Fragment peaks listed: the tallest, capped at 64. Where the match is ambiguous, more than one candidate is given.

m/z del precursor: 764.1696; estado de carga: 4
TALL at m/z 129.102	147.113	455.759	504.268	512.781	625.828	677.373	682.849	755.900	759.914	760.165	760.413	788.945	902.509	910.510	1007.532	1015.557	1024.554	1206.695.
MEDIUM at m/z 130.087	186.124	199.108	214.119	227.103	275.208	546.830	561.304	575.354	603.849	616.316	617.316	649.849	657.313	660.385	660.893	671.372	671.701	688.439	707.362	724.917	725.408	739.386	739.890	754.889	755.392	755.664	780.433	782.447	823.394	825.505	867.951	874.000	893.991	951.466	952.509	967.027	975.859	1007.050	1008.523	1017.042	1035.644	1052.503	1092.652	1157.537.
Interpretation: KAVRPTEQNPEGGIQEINGPIHISNVKK
Certainty: confident, 99%
Also possible: nothing close
PTMs: none
Formula: C132H221N41O42
Precursor mass error: +2.5 ppm
Matched intensity: 83%
Cleavages seen: 19 of 27
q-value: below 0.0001
Precursor neutral mass: 3052.649 Da
Order taken from the database: A2-E7, P20-I21, S24-V26
Fragment annotation: 129.102 -> y1-H2O, 130.087 -> y1-NH3, 147.113 -> y1, 186.124 -> int(NV-CO), 199.108 -> int(PT), 214.119 -> int(NV), 227.103 -> int(PE), 275.208 -> y2, 455.759 -> b8++, 504.268 -> b9-NH3++, 512.781 -> b9++, 546.830 -> y10++, 561.304 -> b10++, 575.354 -> y5, 603.849 -> y11++, 617.316 -> b11-NH3++, 625.828 -> b11++, 677.373 -> y19+++, 682.849 -> b13++, 688.439 -> y6, 724.917 -> y13++, 739.386 -> b14++, 739.890 -> b14++ 13C, 759.914 -> precursor-NH3++++, 760.165 -> precursor-NH3++++ 13C, 760.413 -> precursor-NH3++++ 13C2, 780.433 -> y14-NH3++, 782.447 -> b7, 788.945 -> y14++, 825.505 -> y7, 867.951 -> b16++, 874.000 -> y16++, 893.991 -> y17-NH3++, 902.509 -> y17++, 910.510 -> b8, 967.027 -> y18++, 975.859 -> y27+++, 1007.050 -> y19-NH3++, 1007.532 -> b9-NH3, 1015.557 -> y19++, 1024.554 -> b9, 1035.644 -> y9, 1092.652 -> y10, 1206.695 -> y11

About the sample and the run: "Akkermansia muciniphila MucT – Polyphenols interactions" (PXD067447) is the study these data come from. Sample source (organism): Akkermansia muciniphila ATCC BAA-835. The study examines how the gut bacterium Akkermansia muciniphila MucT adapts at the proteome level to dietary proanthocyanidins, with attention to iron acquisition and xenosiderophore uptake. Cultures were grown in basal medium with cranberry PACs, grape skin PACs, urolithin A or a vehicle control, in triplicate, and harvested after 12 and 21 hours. Sample conditions: strain: MucT (ATCC BAA-835); material: cells; medium: basal medium; treatment: vehicle control; time: 21 h. Digestion of the proteins employed trypsin. Mass spectrometer: Orbitrap Exploris 480. Fragmentation method: HCD.